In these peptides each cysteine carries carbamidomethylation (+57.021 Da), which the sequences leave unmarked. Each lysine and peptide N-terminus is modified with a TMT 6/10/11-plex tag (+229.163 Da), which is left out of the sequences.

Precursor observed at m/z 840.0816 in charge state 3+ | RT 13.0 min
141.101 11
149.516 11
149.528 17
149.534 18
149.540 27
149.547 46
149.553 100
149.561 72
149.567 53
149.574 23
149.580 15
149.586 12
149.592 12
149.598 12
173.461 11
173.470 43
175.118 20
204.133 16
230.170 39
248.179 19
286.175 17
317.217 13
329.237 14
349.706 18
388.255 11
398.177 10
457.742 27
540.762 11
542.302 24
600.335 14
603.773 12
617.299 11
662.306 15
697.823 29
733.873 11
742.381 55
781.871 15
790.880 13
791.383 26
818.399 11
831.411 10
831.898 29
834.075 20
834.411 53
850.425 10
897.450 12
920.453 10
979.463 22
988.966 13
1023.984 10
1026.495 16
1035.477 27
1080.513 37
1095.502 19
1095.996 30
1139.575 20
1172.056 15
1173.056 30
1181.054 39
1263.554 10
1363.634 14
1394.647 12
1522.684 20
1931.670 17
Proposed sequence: VGSGSSSEDNGGVLESERPGVNR (confidence 90%)
PTMs: only the fixed ones
Elemental formula: C98[13C]4H169N32[15N]O41
Calculated mass: 2517.2258 Da
Precursor mass error: -1.1 ppm
Explained intensity: 33%
Cleavages seen: 8 of 22
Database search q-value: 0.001
Taxon: Chaetomium thermophilum
Labelled peaks: 175.118 = y1, 542.302 = y5, 349.706 = y6²⁺, 457.742 = y8²⁺, 742.381 = y14²⁺, 1095.502 = y22²⁺, 329.237 = b1, 920.453 = b8, 1035.477 = b9, 1263.554 = b12, 988.966 = b18²⁺, 897.450 = y8-NH3, 1026.495 = y9-NH3, 1139.575 = y10-NH3, 733.873 = y14-NH3²⁺, 790.880 = y15-H2O²⁺, 791.383 = y15-NH3²⁺, 834.075 = parent-H2O³⁺, 834.411 = parent-NH3³⁺, 230.170 = tag ion, 1095.996 = y22²⁺ 13C

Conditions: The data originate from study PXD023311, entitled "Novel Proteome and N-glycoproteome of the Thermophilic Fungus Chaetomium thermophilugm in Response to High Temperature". Organism(s): Thermochaetoides thermophila. Recorded for this sample: strain: CGMCC 3.17990; material: mycelium; medium: CCM medium; time: 3 days growth; temperature: 30, 50 and 55 °C mixed in one TMT set; fraction: 3. The protease used was trypsin. Instrument: Q Exactive Plus, HCD.